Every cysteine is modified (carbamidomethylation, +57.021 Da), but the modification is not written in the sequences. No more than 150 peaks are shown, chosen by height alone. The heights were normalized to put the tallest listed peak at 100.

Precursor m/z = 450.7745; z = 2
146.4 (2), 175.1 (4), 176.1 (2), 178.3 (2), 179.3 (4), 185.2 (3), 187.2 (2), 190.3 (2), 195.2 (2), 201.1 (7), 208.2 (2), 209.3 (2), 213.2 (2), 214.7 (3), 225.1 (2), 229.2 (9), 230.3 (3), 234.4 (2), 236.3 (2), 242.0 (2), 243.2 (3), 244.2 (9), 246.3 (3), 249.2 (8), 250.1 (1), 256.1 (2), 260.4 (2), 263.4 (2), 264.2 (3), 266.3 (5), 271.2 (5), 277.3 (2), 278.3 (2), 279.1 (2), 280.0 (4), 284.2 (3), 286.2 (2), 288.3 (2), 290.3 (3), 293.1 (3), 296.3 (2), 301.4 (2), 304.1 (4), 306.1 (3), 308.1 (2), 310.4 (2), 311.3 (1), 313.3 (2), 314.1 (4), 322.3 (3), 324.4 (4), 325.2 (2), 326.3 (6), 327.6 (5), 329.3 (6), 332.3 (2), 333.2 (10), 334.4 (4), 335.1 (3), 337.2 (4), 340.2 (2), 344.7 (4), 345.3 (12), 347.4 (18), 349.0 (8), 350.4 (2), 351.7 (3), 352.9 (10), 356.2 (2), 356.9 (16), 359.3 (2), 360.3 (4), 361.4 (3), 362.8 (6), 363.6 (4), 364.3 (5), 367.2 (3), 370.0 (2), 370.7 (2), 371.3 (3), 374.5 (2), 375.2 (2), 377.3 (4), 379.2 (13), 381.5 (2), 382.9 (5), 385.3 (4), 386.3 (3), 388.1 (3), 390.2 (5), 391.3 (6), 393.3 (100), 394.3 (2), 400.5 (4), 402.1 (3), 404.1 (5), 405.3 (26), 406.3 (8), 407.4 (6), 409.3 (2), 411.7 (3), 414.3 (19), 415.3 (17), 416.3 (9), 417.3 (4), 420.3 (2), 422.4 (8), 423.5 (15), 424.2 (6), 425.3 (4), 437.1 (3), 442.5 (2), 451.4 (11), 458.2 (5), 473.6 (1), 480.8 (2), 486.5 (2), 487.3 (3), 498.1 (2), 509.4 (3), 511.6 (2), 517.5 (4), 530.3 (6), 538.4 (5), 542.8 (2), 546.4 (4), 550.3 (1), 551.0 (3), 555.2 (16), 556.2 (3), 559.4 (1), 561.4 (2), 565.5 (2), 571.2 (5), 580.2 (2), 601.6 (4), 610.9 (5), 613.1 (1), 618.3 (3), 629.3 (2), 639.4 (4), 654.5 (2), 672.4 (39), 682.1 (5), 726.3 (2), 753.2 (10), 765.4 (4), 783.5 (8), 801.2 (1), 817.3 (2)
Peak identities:
a2	201.1
b2	229.2
y2	244.2
y3	345.3
b6-H2O	639.4
y6	672.4
Ranking:
1) VETLITPK, probability 0.90
Chemical formula: C41H73N9O13; Share of listed intensity explained: 10%; Source protein: Uncharacterized RNA-binding protein YGR250C (YGR250C, P53316); Species: Saccharomyces cerevisiae; Residues whose order the peaks leave open: V1-E2, T3-I5, P7-K8

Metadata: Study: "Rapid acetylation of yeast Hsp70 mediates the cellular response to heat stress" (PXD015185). Organism(s): Saccharomyces cerevisiae. The study asks whether the yeast Hsp70 chaperone Ssa1 is differentially post-translationally modified after heat shock. Ssa1 from unstressed and heat-shocked (37 °C, 30 min) cells was analysed by LC-MS/MS. Interactomes of acetylation-mimic (4Q) and non-acetylatable (4R) Ssa1 mutants were compared by 18O-labelling quantitative proteomics. Proteins were digested with trypsin. The fragment scans are low resolution (about ±0.5 m/z).